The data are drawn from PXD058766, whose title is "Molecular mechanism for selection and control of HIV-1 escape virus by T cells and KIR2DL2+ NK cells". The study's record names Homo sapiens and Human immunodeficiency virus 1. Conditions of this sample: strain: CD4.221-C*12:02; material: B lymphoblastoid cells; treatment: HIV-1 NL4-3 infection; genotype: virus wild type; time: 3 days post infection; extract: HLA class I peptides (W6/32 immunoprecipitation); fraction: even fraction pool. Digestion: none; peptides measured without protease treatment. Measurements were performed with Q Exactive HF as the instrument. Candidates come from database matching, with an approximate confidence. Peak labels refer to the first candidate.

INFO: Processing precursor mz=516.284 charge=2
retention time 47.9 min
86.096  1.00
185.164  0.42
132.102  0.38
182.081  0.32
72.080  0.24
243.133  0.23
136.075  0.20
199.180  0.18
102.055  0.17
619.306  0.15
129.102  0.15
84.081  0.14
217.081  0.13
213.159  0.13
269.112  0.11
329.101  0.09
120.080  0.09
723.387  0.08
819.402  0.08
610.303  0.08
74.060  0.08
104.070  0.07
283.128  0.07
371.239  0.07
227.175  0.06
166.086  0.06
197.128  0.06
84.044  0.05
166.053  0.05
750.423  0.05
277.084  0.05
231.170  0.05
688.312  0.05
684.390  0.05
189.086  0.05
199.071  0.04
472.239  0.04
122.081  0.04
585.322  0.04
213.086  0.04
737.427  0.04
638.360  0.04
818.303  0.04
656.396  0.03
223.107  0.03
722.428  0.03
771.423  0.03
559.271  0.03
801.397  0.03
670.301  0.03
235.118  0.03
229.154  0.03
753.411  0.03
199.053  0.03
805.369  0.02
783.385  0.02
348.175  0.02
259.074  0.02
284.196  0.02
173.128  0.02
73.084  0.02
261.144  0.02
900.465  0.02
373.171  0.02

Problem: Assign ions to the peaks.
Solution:
| m/z | ion |
|---|---|
| 86.096 | immonium L/I |
| 185.164 | a2 |
| 132.102 | y1 |
| 72.080 | immonium V |
| 243.133 | y2-H2O |
| 102.055 | immonium E |
| 84.081 | immonium K-NH3 |
| 217.081 | internal SE |
| 213.159 | b2 |
| 819.402 | y7 |
| 84.044 | immonium E-H2O |
| 684.390 | b6 |
| 189.086 | internal SE-CO |
| 199.071 | internal SE-H2O |
| 472.239 | internal KEDV |
| 585.322 | b5 |
| 656.396 | a6 |
| 771.423 | b7 |
| 801.397 | y7-H2O |
| 753.411 | b7-H2O |
| 348.175 | y3 |
| 73.084 | immonium V M+1 |
| 261.144 | y2 |
| 900.465 | b8 |
| 373.171 | internal KED |

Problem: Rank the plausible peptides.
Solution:
1. VIKEDVSEL, secure, 98%

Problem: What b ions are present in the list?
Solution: b2, b5, b6, b7 and b8.